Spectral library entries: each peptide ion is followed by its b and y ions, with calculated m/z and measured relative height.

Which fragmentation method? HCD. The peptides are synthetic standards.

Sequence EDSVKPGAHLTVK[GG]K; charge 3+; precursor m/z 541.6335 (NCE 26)
147.113	40	y1
245.077	150	b2
332.109	100	b3
389.251	120	y2
420.259	120	y6(2+)
461.225	539	b9(2+)
488.319	170	y3
517.767	270	b10(2+)
532.814	999	y9(2+)
559.272	120	b5
568.291	80	b11(2+)
589.367	859	y4
596.862	500	y10(2+)
646.396	190	y11(2+)
689.912	629	y12(2+)
702.451	599	y5
738.894	160	b13(2+)
747.425	190	y13(2+)
784.384	90	b8
921.442	70	b9
1064.621	80	y9

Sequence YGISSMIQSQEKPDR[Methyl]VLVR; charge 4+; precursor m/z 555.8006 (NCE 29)
175.119	30	y1
221.092	190	b2
328.732	40	y5(2+)
334.176	50	b3
421.208	30	b4
434.772	80	y7(2+)
447.593	10	y11(3+)
490.279	60	y12(3+)
498.819	80	y8(2+)
527.974	150	y13(3+)
563.341	60	y9(2+)
571.654	180	y14(3+)
600.665	330	y15(3+)
627.370	90	y10(2+)
629.675	999	y16(3+)
656.457	10	y5
667.370	170	y17(3+)
670.886	440	y11(2+)
686.377	340	y18(3+)
734.915	549	y12(2+)
791.457	350	y13(2+)
856.977	150	y14(2+)
900.493	120	y15(2+)
944.009	260	y16(2+)

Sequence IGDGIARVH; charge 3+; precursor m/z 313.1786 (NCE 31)
156.077	380	y1
171.113	50	b2
241.645	30	y4(2+)
255.145	80	y2
298.187	70	y5(2+)
326.698	190	y6(2+)
384.212	60	y7(2+)
411.246	110	y3
412.722	30	y8(2+)
482.283	999	y4
595.367	100	y5
652.389	310	y6

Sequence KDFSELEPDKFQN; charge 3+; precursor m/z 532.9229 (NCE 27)
133.061	180	y1
244.129	30	b2
261.119	20	y2
360.682	20	b6(2+)
374.685	999	y6(2+)
391.198	30	b3
408.188	20	y3
425.203	30	b7(2+)
478.230	30	b4
536.283	40	y4
607.272	509	b5
651.310	80	y5
668.825	20	b11(2+)
677.320	20	y11(2+)
720.356	609	b6
732.854	40	b12(2+)
748.362	919	y6
849.399	270	b7
877.405	30	y7

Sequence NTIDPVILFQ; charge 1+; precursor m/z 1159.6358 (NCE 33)
216.098	670	b2
294.145	571	y2
329.182	318	b3
444.209	736	b4
520.313	307	y4
541.262	263	b5
640.330	549	b6
753.414	999	b7
866.498	307	b8

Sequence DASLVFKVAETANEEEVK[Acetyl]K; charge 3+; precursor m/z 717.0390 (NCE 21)
147.113	260	y1
187.071	220	b2
274.103	260	b3
317.218	170	y2
387.187	230	b4
416.287	130	y3
459.232	290	y7(2+)
466.266	30	b9(2+)
486.256	320	b5
494.751	90	y8(2+)
530.787	50	b10(2+)
545.329	150	y4
581.311	200	b11(2+)
609.796	30	y10(2+)
616.830	90	b12(2+)
633.324	50	b6
674.372	539	y5
738.372	280	b14(2+)
758.896	130	y13(2+)
761.419	30	b7
803.415	320	y6
832.430	999	y14(2+)
860.488	110	b8
867.415	80	b16(2+)
881.965	989	y15(2+)
917.457	889	y7
931.525	240	b9
938.507	390	y16(2+)
982.023	579	y17(2+)
988.495	220	y8
1002.002	150	b18(2+)
1060.567	260	b10
1089.542	140	y9
1161.615	120	b11
1218.585	100	y10
1232.652	90	b12

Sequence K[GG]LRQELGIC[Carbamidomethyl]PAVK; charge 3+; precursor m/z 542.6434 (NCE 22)
147.113	60	y1
246.181	20	y2
287.655	40	y5(2+)
320.698	40	b4(2+)
344.197	70	y6(2+)
356.229	30	b2
372.707	90	y7(2+)
385.219	330	b5(2+)
414.271	130	y4
429.249	100	y8(2+)
441.761	969	b6(2+)
470.272	250	b7(2+)
526.814	250	b8(2+)
574.302	370	y5
606.830	120	b9(2+)
635.850	170	y11(2+)
640.389	20	b4
687.386	150	y6
690.874	60	b11(2+)
692.392	40	y12(2+)
740.409	70	b12(2+)
744.407	999	y7
769.432	180	b5
857.491	140	y8
882.516	120	b6
939.537	110	b7
986.534	20	y9
1052.621	30	b8

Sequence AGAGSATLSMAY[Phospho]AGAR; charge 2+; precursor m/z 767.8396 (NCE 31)
129.066	60	b2
175.119	100	y1
200.103	30	b3
257.124	40	b4
303.178	70	y3
344.156	80	b5
374.215	70	y4
415.194	20	b6
516.241	20	b7
617.244	170	y5
688.281	300	y6
819.322	380	y7
906.354	999	y8
1019.438	519	y9
1120.486	559	y10
1191.523	260	y11
1278.555	90	y12
1335.576	30	y13

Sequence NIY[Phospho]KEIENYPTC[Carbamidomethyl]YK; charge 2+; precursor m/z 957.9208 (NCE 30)
228.134	140	b2
470.207	370	y3
471.164	290	b3
571.254	150	y4
668.307	999	y5
728.302	400	b5
831.371	160	y6
844.357	150	y12(2+)
945.413	170	y7
1074.456	579	y8
1187.540	390	y9
1316.583	320	y10
1444.678	120	y11

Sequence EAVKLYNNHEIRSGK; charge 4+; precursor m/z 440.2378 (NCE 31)
147.113	569	y1
201.087	470	b2
204.134	150	y2
276.156	170	y7(3+)
280.679	380	y5(2+)
291.166	70	y3
300.155	30	b3
314.170	40	y8(3+)
345.201	90	y6(2+)
406.539	40	y10(3+)
413.730	500	y7(2+)
428.250	70	b4
444.234	140	y11(3+)
447.267	120	y4
470.752	200	y8(2+)
486.932	390	y12(3+)
519.955	310	y13(3+)
527.773	370	y9(2+)
537.946	100	b14(3+)
541.334	50	b5
560.352	290	y5
609.305	669	y10(2+)
665.847	999	y11(2+)
689.394	290	y6
729.894	240	y12(2+)
826.453	90	y7
1054.539	30	y9